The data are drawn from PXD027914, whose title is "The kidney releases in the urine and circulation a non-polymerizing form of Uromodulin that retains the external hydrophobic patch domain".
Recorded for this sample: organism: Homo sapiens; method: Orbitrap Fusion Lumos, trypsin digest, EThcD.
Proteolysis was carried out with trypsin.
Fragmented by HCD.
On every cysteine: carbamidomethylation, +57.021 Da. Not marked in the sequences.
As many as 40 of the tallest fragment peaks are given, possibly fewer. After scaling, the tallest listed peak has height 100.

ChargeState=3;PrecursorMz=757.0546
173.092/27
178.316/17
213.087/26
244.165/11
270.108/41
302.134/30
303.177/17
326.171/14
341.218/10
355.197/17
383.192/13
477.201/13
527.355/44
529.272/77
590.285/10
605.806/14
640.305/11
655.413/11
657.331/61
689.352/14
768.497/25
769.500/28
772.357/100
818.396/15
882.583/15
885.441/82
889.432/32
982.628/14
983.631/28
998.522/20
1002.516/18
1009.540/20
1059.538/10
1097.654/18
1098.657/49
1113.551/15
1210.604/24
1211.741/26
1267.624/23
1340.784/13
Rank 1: LTDM(ox)LVEALGPDILDQPEQR
Match confidence: high, 99%
Other possibilities: none in contention
Monoisotopic mass: 2268.1308 Da | Error: +4.9 ppm | Matched intensity: 62% | Measured neutral mass: 2268.142 Da | Residues whose order the peaks leave open: L1-M4, P17-E18, Q19-R20
Annotated peaks:
  772.357 y6
  885.441 y7
  529.272 y4
  657.331 y5
  270.108 GPD internal
  889.432 b8
  213.087 PD internal
  1210.604 y10
  1267.624 y11
  998.522 y8
  1002.516 b9
  303.177 y2
  1113.551 y9
  818.396 b7
  689.352 b6
  605.806 y10²⁺
  326.171 PDI internal
  383.192 LGPD internal
  477.201 b4
  640.305 y5-NH3
  590.285 b5
  1059.538 b10